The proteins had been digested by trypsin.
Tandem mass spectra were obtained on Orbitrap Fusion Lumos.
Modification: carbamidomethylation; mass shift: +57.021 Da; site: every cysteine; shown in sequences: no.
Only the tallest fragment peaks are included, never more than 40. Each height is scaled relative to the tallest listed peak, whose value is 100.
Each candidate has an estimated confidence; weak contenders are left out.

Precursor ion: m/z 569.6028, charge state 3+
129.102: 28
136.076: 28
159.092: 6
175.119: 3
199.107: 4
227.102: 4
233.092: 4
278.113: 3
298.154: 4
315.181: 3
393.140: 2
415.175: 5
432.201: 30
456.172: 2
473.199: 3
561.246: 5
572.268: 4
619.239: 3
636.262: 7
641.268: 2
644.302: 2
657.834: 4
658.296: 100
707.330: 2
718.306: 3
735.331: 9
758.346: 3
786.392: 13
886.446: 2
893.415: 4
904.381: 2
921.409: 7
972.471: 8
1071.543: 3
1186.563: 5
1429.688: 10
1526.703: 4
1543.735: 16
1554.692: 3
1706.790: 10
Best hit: YNDKDVWKPEPCR - 99%
Mods: only the fixed ones; Theoretical neutral mass: 1705.7882 Da; Precursor mass error: -1.0 ppm; Order not fixed by the main ion series: P11-C12
Fragment annotation: 175.12 is y1, 432.20 is y3, 561.25 is y4, 658.30 is y5, 786.39 is y6, 972.47 is y7, 1071.54 is y8, 1186.56 is y9, 657.83 is y10++, 1429.69 is y11, 1543.74 is y12, 278.11 is b2, 393.14 is b3, 636.26 is b5, 735.33 is b6, 921.41 is b7, 415.18 is y3-NH3, 641.27 is y5-NH3, 1526.70 is y12-NH3, 619.24 is b5-NH3, 718.31 is b6-NH3, 904.38 is b7-NH3, 707.33 is a6, 893.42 is a7, 1706.79 is parent, 199.11 is PE-CO internal, 227.10 is PE internal, 315.18 is WK internal, 473.20 is NDKD internal, 136.08 is Imm-Y, 159.09 is Imm-W